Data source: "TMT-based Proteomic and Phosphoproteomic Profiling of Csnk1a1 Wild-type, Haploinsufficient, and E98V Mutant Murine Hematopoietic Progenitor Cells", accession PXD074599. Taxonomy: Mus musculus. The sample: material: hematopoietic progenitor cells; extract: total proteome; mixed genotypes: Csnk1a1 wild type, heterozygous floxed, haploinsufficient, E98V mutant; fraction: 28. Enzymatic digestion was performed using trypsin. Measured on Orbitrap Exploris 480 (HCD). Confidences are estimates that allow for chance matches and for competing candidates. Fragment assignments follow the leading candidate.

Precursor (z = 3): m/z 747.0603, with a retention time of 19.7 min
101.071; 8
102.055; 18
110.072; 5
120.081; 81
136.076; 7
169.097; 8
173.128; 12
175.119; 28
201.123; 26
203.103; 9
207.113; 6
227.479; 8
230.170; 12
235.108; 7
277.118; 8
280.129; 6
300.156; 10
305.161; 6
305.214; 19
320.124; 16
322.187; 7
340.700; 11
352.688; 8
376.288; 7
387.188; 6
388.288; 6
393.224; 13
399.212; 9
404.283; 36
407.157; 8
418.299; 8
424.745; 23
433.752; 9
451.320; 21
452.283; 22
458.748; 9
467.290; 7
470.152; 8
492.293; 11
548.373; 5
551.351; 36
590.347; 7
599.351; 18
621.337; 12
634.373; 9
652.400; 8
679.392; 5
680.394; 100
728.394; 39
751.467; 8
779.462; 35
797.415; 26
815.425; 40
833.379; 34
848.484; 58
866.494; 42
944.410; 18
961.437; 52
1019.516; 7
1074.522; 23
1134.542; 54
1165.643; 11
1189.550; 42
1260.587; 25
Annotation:
mz,ion
175.119,y1 +R
322.187,y2 +F
393.224,y3 +A
492.293,y4 +V
621.337,y5 +E
833.379,y7 +N[Ammonia-loss]D
961.437,y8 +Q
1074.522,y9 +L
1189.550,y10 +D
1260.587,y11 +A
404.283,b1 +[TMTpro]-V
551.351,b2 +F
680.394,b3 +E
779.462,b4 +V
866.494,b5 +S
1165.643,b8 +LAD
305.161,y2-NH3
944.410,y8-NH3
848.484,b5-H2O
376.288,a1
652.400,a3
751.467,a4
173.128,internal SL-CO
201.123,internal SL
277.118,internal FE
300.156,internal LAD
387.188,internal SLAD
470.152,internal QN[Ammonia-loss]DE
101.071,Q immonium
102.055,E immonium
120.081,F immonium
305.214,whole tag
Best hit: [TMTpro]-VFEVSLADLQN[Ammonia-loss]DEVAFR, moderate, 70%
Measured neutral mass: 2238.159 Da